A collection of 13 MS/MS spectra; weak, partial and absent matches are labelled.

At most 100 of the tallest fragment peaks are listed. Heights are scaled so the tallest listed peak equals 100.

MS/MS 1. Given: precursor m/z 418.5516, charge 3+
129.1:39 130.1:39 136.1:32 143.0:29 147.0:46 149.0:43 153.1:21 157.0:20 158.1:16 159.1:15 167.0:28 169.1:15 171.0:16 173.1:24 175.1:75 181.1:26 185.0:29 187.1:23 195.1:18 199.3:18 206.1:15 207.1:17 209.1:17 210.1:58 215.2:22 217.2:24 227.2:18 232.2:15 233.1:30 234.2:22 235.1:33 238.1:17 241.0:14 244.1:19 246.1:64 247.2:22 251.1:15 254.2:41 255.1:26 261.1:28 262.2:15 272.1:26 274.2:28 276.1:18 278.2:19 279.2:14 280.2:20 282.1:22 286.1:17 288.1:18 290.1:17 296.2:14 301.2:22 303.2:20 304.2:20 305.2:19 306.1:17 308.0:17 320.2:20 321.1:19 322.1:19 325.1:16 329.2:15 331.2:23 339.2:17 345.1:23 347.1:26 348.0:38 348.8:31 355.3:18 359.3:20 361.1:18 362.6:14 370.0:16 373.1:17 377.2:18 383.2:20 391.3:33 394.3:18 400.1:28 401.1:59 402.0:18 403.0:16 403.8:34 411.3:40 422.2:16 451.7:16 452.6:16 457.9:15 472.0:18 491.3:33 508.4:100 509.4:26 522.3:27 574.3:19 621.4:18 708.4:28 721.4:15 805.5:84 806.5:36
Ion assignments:
* 508.4 = y4
* 805.5 = y7
* 175.1 = y1
* 254.2 = b3-H3PO4
* 411.3 = y3
* 806.5 = y7 isotope
* 274.2 = y2
* 708.4 = y6
* 509.4 = y4 isotope
* 153.1 = b2-H2O
* 621.4 = y5
* 394.3 = y3-NH3 or y7-H2O^2
* 422.2 = b8^2
* 171.0 = b2
Shortlist:
#1 LGT[Phospho]PPSLPHVR [confident]
Mods: phosphorylation on T3 | Formula: C53H89N16O17P | Intensity explained: 22% | Backbone bonds with an ion: 8 of 10 | Observed mass: 1252.633 Da | Residues the ladder does not order: L1-G2, T3-P4

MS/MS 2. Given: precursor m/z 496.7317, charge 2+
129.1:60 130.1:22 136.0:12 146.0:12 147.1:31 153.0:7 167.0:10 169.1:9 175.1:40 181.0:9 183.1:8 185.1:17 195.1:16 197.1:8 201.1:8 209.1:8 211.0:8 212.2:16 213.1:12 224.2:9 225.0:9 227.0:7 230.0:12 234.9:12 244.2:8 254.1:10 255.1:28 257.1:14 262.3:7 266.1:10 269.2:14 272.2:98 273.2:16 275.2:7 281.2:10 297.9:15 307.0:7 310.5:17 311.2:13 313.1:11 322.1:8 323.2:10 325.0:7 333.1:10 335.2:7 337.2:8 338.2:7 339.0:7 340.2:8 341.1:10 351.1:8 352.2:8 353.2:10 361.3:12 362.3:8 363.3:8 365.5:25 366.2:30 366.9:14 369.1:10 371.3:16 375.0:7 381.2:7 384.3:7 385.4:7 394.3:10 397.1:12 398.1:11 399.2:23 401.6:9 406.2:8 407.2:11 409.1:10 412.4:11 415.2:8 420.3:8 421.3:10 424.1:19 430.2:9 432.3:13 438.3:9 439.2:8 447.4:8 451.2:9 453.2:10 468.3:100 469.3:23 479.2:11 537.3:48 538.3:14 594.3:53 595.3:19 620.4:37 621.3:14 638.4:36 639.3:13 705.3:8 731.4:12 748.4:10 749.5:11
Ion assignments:
* 468.3 = y4
* 272.2 = y2
* 129.1 = b2
* 537.3 = y5-H3PO4
* 175.1 = y1
* 638.4 = y6-H3PO4
* 255.1 = y2-NH3
* 469.3 = y4 isotope
* 371.3 = y3
* 538.3 = y5-H3PO4 isotope
* 257.1 = b3
* 639.3 = y6-H3PO4 isotope
* 341.1 = b4-NH3
* 353.2 = y3-H2O
* 340.2 = b4-H2O
Shortlist:
#1 GAQTS[Phospho]PVPR [probable]
Mods: phosphorylation on S5 | Formula: C38H66N13O16P | Intensity explained: 34% | Backbone bonds with an ion: 6 of 8 | Observed mass: 991.449 Da | Residues the ladder does not order: G1-A2, T4-S5

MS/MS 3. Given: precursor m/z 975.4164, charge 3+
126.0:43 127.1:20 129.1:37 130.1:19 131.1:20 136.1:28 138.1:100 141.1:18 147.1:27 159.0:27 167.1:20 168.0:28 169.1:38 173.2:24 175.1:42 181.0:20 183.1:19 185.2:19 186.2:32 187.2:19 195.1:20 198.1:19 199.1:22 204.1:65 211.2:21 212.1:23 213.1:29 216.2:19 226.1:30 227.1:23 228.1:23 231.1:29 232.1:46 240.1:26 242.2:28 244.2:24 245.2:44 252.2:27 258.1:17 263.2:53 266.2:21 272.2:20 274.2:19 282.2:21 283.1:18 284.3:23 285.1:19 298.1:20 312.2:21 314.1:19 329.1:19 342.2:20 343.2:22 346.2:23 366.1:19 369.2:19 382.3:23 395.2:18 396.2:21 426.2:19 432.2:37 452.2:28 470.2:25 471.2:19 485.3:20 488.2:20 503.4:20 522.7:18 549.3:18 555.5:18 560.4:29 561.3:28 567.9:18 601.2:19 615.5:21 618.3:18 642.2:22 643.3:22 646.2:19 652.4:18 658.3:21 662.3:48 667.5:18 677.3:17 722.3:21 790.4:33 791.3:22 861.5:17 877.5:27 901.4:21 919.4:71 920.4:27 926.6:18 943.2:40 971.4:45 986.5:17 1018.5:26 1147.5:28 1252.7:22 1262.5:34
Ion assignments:
* 919.4 = y8
* 662.3 = y6
* 232.1 = y2
* 175.1 = y1
* 943.2 = precursor-H3PO4^3
* 432.2 = y4
* 1262.5 = y11
* 790.4 = y7
* 1147.5 = y10
* 242.2 = b2
* 920.4 = y8 isotope
* 1018.5 = y9
* 343.2 = y3-H2O
* 901.4 = y8-H2O
* 601.2 = b6-NH3
* 426.2 = b4-H2O
* 329.1 = b3
* 618.3 = b6
* 677.3 = a7
Shortlist:
#1 LQSDSSSSTQVFES[Phospho]VDEVEQTEAEGR [possible]
#2 LQSDSSS[Phospho]STQVFESVDEVEQTEAEGR [unlikely]
#3 LQSDSSSS[Phospho]TQVFESVDEVEQTEAEGR [unlikely]
#4 LQSDSSSST[Phospho]QVFESVDEVEQTEAEGR [unlikely]
Too few site-determining ions to place the modification firmly.
Observed mass: 2923.227 Da

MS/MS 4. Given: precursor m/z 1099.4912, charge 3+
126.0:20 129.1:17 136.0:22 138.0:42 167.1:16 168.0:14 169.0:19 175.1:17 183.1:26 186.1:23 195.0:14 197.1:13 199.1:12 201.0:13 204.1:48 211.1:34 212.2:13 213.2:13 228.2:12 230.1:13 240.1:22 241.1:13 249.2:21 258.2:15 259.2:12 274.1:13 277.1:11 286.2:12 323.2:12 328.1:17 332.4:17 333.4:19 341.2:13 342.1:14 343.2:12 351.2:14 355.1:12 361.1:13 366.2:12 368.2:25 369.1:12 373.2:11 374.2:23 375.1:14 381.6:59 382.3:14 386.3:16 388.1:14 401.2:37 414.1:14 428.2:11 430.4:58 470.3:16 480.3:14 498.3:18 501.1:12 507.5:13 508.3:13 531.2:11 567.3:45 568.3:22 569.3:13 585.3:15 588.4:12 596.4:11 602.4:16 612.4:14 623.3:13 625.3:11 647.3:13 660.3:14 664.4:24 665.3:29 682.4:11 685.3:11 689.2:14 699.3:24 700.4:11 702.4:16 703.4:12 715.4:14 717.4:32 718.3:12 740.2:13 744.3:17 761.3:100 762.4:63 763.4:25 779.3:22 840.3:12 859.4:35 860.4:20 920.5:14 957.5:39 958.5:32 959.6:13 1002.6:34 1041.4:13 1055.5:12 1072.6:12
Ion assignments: no assignments
Shortlist: not identified
Observed mass: 3295.452 Da

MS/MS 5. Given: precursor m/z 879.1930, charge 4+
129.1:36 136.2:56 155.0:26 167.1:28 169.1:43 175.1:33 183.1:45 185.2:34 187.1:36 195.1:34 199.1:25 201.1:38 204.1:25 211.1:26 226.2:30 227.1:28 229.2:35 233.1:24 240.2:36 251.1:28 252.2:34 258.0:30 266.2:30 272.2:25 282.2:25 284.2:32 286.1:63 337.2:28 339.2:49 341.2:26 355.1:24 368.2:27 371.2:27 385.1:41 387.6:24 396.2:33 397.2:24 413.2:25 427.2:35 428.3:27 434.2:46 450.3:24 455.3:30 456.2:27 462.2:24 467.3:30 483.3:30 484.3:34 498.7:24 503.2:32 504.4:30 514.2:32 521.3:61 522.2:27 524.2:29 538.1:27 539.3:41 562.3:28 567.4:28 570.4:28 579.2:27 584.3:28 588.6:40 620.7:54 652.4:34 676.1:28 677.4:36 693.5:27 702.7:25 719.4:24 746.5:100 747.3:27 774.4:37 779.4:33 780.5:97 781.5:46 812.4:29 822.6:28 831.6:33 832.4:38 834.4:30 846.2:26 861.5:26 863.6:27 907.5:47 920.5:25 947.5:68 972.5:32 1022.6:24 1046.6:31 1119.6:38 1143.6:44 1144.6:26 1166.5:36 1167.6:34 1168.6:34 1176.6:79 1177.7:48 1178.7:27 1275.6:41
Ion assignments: no assignments
Shortlist: none found
Observed mass: 3512.743 Da

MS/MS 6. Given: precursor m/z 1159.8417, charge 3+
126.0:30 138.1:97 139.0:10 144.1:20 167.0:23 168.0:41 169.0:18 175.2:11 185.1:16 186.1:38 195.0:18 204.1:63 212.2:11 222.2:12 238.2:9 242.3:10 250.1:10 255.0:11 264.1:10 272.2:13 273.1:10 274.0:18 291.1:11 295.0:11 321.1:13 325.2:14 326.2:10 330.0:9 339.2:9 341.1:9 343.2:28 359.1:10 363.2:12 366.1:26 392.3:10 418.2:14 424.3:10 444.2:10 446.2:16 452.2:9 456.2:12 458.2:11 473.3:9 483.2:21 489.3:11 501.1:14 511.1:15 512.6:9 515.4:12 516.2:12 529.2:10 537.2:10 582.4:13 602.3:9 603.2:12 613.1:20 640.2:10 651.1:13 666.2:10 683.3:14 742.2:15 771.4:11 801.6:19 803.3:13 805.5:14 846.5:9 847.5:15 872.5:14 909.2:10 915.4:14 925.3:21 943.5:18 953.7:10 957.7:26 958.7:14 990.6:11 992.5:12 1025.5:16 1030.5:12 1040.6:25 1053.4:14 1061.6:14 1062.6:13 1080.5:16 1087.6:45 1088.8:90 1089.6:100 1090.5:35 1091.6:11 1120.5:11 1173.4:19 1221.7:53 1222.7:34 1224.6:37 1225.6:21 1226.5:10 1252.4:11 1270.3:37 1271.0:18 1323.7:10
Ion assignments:
* 1087.6 = y12
* 1224.6 = y13 or b25^2
* 343.2 = y3 or b4
* 483.2 = b6-H2O
* 801.6 = y8
* 943.5 = y10
* 847.5 = b18^2
* 872.5 = y9
* 325.2 = b4-H2O or y3-H2O
* 272.2 = y2
* 1030.5 = y11
* 515.4 = y5
* 175.2 = y1
* 1323.7 = y14
* 444.2 = y4
* 238.2 = b3-H2O
* 473.3 = a6
* 602.3 = y6
Shortlist:
#1 GTPSGTPATS[Phospho]PPPAPPCPQDDCVHGSAAQASATAPR [possible]
#2 GTPSGT[Phospho]PATSPPPAPPCPQDDCVHGSAAQASATAPR [unlikely]
#3 GT[Phospho]PSGTPATSPPPAPPCPQDDCVHGSAAQASATAPR [unlikely]
#4 GTPSGTPAT[Phospho]SPPPAPPCPQDDCVHGSAAQASATAPR [unlikely]
Too few site-determining ions to place the modification firmly.
Observed mass: 3476.503 Da

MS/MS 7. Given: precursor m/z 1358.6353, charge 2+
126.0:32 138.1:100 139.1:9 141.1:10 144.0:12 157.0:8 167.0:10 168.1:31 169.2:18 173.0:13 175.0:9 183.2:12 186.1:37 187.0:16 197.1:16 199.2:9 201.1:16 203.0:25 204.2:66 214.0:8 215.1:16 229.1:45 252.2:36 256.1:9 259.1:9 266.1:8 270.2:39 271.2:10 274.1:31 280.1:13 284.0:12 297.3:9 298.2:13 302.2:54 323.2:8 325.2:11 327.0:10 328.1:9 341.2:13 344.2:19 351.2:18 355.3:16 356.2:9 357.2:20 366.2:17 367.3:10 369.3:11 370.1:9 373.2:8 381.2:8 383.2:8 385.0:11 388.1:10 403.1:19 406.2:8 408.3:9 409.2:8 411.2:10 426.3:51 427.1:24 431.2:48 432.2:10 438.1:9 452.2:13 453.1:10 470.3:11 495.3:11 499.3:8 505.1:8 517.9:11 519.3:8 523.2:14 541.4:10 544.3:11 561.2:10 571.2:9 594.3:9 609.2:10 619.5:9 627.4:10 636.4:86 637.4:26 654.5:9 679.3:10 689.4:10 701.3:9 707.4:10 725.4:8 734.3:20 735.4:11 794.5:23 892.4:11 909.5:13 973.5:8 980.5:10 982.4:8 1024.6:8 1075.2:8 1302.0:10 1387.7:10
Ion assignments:
* 636.4 = y6-H3PO4
* 302.2 = b3
* 426.3 = y4-H3PO4
* 431.2 = b4
* 274.1 = a3
* 637.4 = y5
* 203.0 = b2
* 794.5 = y8-H3PO4
* 357.2 = y3
* 734.3 = y6 or y13-H2O^2
* 403.1 = a4
* 909.5 = y9-H3PO4
* 892.4 = y8
* 544.3 = b5
* 1387.7 = y13-H3PO4
* 707.4 = y7-H3PO4
* 432.2 = b4 isotope
* 1024.6 = y10-H3PO4
Shortlist:
#1 SDVEIPATVTAFSFEDDSAPLS[Phospho]PLK [confident]
Mods: phosphorylation on S22 | Formula: C118H183N26O45P | Intensity explained: 29% | Backbone bonds with an ion: 7 of 24 | Observed mass: 2715.256 Da | Residues the ladder does not order: S1-D2, P6-D17, S18-P20, L21-S22, P23-K25

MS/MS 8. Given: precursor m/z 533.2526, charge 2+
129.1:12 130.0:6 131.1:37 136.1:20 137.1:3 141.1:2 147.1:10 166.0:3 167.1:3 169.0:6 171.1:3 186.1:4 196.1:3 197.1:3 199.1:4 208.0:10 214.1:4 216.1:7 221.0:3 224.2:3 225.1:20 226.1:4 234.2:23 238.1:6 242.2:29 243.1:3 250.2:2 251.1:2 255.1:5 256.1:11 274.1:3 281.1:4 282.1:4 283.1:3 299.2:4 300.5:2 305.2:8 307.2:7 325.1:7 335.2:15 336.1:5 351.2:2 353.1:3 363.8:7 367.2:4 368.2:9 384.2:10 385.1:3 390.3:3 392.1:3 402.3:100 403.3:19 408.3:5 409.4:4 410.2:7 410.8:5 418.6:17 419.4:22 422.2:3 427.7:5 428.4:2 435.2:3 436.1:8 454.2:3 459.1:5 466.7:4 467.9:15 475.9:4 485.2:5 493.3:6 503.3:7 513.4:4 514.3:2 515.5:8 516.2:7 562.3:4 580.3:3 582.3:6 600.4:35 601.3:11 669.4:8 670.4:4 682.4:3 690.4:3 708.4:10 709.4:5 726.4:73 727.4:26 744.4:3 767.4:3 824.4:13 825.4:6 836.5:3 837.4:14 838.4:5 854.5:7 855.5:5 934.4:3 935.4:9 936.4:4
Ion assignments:
* 402.3 = y4
* 726.4 = y8-H3PO4
* 600.4 = y6
* 242.2 = b2
* 727.4 = y8-H3PO4 isotope
* 234.2 = y2
* 225.1 = b2-NH3
* 403.3 = y4 isotope
* 335.2 = y7-H3PO4^2
* 467.9 = y9-H2O^2
* 824.4 = y8
* 129.1 = y1-H2O
* 601.3 = y6 isotope
* 147.1 = y1
* 384.2 = y7^2 or y4-H2O
* 935.4 = y9-NH3
* 368.2 = b4-H3PO4
* 669.4 = y7-H3PO4
* 305.2 = y3
* 216.1 = y2-H2O
* 503.3 = y5
* 854.5 = y9-H3PO4
* 825.4 = y8 isotope
* 855.5 = y9-H3PO4 isotope
* 282.1 = b3-NH3
* 214.1 = a2
* 281.1 = b3-H2O
* 936.4 = y9-NH3 isotope
* 670.4 = y7-H3PO4 isotope
* 299.2 = b3
* 224.2 = b2-H2O
* 934.4 = y9-H2O
* 767.4 = y7
* 744.4 = b7-NH3
Shortlist:
#1 IQGS[Phospho]PTPASK [confident]
Mods: phosphorylation on S4 | Formula: C42H73N12O18P | Intensity explained: 57% | Backbone bonds with an ion: 8 of 9 | Observed mass: 1064.491 Da | Residues the ladder does not order: I1-Q2

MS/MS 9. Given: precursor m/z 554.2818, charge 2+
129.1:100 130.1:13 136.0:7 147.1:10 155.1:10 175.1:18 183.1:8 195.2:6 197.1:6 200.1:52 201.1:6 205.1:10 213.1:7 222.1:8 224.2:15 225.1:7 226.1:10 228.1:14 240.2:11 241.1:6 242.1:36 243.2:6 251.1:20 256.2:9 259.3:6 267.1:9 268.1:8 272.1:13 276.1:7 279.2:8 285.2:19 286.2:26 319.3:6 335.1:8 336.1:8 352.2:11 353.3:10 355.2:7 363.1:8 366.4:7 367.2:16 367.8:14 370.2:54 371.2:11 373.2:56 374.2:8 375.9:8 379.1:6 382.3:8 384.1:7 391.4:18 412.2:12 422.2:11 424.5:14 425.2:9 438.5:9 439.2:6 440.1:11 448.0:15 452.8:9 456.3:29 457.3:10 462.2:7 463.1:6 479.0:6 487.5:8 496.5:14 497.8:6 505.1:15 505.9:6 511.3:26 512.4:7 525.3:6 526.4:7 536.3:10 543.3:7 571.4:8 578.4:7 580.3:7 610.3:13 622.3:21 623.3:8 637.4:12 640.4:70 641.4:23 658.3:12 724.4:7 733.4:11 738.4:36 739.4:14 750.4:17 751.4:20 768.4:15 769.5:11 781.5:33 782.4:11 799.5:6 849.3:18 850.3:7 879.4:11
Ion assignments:
* 640.4 = y6-H3PO4
* 373.2 = y3
* 370.2 = b3
* 242.1 = b2
* 738.4 = y6
* 456.3 = y4-H3PO4
* 849.3 = y7-NH3
* 175.1 = y1
* 768.4 = y7-H3PO4
* 224.2 = b2-H2O
* 739.4 = y6 isotope
* 637.4 = b6-H3PO4
* 352.2 = b3-H2O
* 371.2 = b3 isotope
* 457.3 = y4-H3PO4 isotope
* 536.3 = b5-H2O
* 374.2 = y3 isotope
* 526.4 = a5
* 850.3 = y7-NH3 isotope
* 543.3 = y5-H3PO4
* 276.1 = y2
* 355.2 = y3-H2O
* 497.8 = y8^2
Shortlist:
#1 LKQPST[Phospho]PTR [probable]
#2 LKQPS[Phospho]TPTR [unlikely]
Too few site-determining ions to place the modification firmly.
Mods: phosphorylation on T6 | Formula: C44H79N14O17P | Intensity explained: 33% | Backbone bonds with an ion: 6 of 8 | Observed mass: 1106.549 Da | Residues the ladder does not order: P4-T6

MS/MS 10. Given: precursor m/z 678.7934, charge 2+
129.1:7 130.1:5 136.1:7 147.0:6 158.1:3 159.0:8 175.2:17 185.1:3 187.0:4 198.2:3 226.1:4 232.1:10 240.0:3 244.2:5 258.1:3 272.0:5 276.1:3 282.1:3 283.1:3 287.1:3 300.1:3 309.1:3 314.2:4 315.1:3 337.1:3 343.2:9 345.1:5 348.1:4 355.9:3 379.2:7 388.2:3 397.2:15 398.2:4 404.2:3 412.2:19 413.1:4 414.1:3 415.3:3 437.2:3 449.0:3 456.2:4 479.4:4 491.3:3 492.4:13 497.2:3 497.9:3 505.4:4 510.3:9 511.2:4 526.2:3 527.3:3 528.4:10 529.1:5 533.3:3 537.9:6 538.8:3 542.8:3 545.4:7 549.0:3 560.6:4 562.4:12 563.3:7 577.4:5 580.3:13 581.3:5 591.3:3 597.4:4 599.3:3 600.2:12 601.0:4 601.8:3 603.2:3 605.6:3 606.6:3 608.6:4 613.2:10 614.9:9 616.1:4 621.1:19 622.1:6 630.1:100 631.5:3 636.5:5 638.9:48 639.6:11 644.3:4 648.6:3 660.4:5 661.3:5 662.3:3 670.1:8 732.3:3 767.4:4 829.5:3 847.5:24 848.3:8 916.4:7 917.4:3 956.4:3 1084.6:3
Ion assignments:
* 630.1 = precursor-H3PO4^2
* 847.5 = y7
* 412.2 = b4-H3PO4
* 175.2 = y1
* 492.4 = y4
* 510.3 = b4
* 343.2 = b3
* 848.3 = y7 isotope
* 670.1 = precursor-H2O^2
* 916.4 = y8-H3PO4
* 511.2 = b4 isotope
* 767.4 = b7-H3PO4
* 413.1 = b4-H3PO4 isotope
* 917.4 = y8-H3PO4 isotope
* 388.2 = y3-NH3
* 829.5 = y7-H2O
* 732.3 = y6-H2O
* 1084.6 = b10-H3PO4
Shortlist:
#1 SVRS[Phospho]PEESTER [confident]
Mods: phosphorylation on S4 | Formula: C50H86N17O25P | Intensity explained: 35% | Backbone bonds with an ion: 4 of 10 | Observed mass: 1355.572 Da | Residues the ladder does not order: S1-R3, P5-E7, S8-E10

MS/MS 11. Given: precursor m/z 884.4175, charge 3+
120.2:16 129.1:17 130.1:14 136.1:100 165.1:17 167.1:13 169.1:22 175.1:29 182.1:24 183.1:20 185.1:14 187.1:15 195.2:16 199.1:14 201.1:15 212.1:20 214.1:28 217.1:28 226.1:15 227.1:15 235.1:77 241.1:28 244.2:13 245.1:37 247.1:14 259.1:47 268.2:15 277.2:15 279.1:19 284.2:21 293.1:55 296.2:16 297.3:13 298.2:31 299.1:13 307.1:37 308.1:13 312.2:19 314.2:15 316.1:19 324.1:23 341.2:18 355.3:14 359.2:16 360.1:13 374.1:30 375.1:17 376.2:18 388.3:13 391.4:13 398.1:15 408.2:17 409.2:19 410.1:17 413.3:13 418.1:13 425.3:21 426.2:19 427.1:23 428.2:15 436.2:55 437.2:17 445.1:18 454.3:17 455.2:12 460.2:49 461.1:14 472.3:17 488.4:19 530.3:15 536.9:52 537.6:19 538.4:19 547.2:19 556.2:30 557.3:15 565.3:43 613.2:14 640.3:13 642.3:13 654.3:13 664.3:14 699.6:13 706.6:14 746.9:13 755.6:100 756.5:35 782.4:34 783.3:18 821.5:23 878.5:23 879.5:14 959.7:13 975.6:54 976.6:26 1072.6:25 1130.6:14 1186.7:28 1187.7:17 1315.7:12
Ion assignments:
* 755.6 = y14^2
* 235.1 = a2
* 975.6 = y8
* 536.9 = y9^2
* 565.3 = y10^2
* 245.1 = b2-H2O
* 175.1 = y1
* 1186.7 = y11
* 976.6 = y8 isotope
* 1072.6 = y9
* 821.5 = y6
* 878.5 = y7
* 425.3 = y3
* 312.2 = y2
* 538.4 = y4
* 1187.7 = y11 isotope
* 120.2 = immonium F
* 879.5 = y7 isotope
* 1315.7 = y12
Shortlist:
#1 DFPFELS[Phospho]PEPPEGGPPGPWILHR [confident]
Mods: phosphorylation on S7 | Formula: C122H172N29O36P | Intensity explained: 28% | Backbone bonds with an ion: 12 of 22 | Observed mass: 2650.231 Da | Residues the ladder does not order: D1-E9, P18-W19

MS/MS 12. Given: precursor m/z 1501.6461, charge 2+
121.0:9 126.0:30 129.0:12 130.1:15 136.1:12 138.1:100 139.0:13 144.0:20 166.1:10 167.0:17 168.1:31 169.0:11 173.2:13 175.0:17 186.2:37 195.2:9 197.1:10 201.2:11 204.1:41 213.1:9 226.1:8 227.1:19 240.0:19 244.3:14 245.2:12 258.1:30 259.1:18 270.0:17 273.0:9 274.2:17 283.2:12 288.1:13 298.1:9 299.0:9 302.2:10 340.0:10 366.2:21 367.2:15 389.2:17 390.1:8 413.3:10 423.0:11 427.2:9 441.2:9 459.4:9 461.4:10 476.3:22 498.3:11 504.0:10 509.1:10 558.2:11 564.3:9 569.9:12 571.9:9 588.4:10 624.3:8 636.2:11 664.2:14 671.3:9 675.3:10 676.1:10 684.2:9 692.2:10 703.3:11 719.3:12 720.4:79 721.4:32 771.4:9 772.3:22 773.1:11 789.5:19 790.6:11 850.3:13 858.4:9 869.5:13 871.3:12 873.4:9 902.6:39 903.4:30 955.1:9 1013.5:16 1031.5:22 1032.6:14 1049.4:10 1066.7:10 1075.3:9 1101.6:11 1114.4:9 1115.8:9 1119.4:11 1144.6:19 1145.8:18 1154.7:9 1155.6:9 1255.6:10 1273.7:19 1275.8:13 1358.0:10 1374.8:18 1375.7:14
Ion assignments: no assignments
Shortlist: none found
Observed mass: 3001.278 Da

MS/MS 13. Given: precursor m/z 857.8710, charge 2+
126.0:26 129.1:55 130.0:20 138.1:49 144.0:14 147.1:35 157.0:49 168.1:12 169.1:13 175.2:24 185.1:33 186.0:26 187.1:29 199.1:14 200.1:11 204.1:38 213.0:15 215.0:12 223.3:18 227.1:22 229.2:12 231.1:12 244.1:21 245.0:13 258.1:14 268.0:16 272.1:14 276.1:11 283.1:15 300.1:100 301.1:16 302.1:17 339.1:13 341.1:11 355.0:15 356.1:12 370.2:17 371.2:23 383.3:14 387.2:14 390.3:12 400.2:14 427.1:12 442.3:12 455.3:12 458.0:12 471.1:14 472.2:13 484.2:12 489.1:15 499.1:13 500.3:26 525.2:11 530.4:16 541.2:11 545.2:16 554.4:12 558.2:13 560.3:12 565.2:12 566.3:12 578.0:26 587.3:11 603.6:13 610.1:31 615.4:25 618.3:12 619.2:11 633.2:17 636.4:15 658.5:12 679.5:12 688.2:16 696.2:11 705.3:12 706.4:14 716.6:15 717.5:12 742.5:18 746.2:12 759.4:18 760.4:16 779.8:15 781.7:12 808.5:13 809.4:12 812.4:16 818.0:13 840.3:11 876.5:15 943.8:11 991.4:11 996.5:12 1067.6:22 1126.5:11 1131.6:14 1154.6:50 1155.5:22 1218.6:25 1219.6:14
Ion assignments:
* 300.1 = b3
* 129.1 = y1-H2O
* 157.0 = a2
* 147.1 = y1
* 185.1 = b2
* 610.1 = y11-H3PO4^2
* 1218.6 = y11-H3PO4
* 615.4 = y10^2
* 371.2 = a4
* 244.1 = y2
* 876.5 = y7
* 1219.6 = y11-H3PO4 isotope
* 1131.6 = y10-H3PO4
* 272.1 = a3
* 400.2 = y3
* 706.4 = b7-H2O
* 618.3 = y5
* 991.4 = y8
Shortlist:
#1 ALDVSAS[Phospho]DEEM[Oxidation]ARPK [possible]
#2 ALDVS[Phospho]ASDEEM[Oxidation]ARPK [possible]
Too few site-determining ions to place the modification firmly.
Observed mass: 1713.727 Da

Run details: Source species: Mus musculus. For these measurements the instrument was Orbitrap Fusion Lumos. Fragment masses are of low resolution, good to about 0.5 m/z.